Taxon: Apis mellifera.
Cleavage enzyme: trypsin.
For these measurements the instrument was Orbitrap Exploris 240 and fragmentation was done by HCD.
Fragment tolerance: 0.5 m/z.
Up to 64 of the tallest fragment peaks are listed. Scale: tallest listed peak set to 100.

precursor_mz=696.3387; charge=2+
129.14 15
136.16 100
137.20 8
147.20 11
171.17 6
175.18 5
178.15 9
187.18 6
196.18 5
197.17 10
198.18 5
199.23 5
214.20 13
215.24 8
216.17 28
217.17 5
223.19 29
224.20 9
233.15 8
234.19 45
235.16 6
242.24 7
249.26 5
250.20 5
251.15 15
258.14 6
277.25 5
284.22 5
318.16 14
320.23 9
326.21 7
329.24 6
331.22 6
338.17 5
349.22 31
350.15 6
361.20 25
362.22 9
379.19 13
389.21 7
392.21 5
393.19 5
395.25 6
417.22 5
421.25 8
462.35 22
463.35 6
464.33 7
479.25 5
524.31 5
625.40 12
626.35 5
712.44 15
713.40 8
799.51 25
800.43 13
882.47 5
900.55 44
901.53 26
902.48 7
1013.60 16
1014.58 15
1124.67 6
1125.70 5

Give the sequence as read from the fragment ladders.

Charge 2+ and m/z 696.3387 put the neutral mass of the precursor at 1390.663 Da.

y series, C-terminal end first, starting from the mass of water plus a proton (19.018):
y1 147.20: +128.18 = K/Q
y2 234.19: +86.99 = S
y3 349.22: +115.03 = D
y4 462.35: +113.13 = L/I
y5 625.40: +163.05 = Y
y6 712.44: +87.04 = S
y7 799.51: +87.07 = S
y8 900.55: +101.04 = T
y9 1013.60: +113.05 = L/I
The whole peptide (MH+) lies 378.07 above the last y ion, matching a gap (residues unknown)

Series: b; read from: N-terminus; start: a proton (1.007):
b2 251.15: +250.14 = possibly C + F, or C + M(+15.99), or H + L/I, or S + Y (order not shown)
b3 379.19: +128.04 = K/Q

Combined: <250.14>(K/Q)LTSSYLDS(K/Q). These steps give only the mass of each gap. Each L may be isoleucine.

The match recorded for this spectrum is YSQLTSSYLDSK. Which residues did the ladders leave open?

250.14 Da is YS, whose residues add up to 250.095.
The peptide's calculated mass is 1390.662 Da.

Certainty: very high, 99%
Ion assignments:
m/z 129.14: y1-H2O
m/z 147.20: y1
m/z 216.17: y2-H2O
m/z 223.19: a2
m/z 233.15: b2-H2O
m/z 234.19: y2
m/z 251.15: b2
m/z 331.22: y3-H2O
m/z 349.22: y3
m/z 350.15: y3 M+1
m/z 361.20: b3-H2O
m/z 379.19: b3
m/z 462.35: y4
m/z 463.35: y4 M+1
m/z 464.33: a4
m/z 625.40: y5
m/z 626.35: y5 M+1
m/z 712.44: y6
m/z 713.40: y6 M+1
m/z 799.51: y7
m/z 800.43: y7 M+1
m/z 882.47: y8-H2O
m/z 900.55: y8
m/z 901.53: y8 M+1
m/z 1013.60: y9
m/z 1124.67: y10-NH3